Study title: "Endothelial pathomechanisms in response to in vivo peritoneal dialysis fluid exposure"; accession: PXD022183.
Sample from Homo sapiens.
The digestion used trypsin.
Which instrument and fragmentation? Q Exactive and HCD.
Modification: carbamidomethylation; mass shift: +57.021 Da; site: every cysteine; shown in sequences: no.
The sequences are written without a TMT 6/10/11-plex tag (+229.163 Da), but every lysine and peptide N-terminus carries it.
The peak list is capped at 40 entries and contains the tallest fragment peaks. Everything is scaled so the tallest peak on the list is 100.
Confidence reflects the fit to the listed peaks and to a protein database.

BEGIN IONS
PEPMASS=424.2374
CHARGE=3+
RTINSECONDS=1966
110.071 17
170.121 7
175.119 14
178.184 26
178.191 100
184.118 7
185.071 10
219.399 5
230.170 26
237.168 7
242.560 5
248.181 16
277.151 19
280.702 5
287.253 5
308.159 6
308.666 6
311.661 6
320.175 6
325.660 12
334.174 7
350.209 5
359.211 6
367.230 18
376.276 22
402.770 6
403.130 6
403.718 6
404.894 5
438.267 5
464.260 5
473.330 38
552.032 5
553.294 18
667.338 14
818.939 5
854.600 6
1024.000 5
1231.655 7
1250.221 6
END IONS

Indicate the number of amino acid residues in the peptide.
Residue count: 7.

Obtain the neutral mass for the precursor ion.
Take the m/z, subtract 1.00728, multiply what remains by 3, and you get 1269.690 Da.

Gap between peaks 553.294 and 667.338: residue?
The observed gap, 114.044, agrees with the residue mass of asparagine (N), 114.043.

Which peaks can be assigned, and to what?
376.276 y1; 473.330 y2; 237.168 y2++; 367.230 b1; 184.118 b1++; 438.267 b2; 553.294 b3; 277.151 b3++; 667.338 b4; 334.174 b4++; 325.660 b4-NH3++; 110.071 imm(H); 230.170 whole tag

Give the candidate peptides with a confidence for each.
HADNMPK
Confidence in the match: secure

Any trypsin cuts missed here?
Missed cleavages: none.

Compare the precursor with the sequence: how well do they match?
Referenced to the computed m/z of 424.2375, the error is -0.1 ppm.

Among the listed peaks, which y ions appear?
y1 and y2.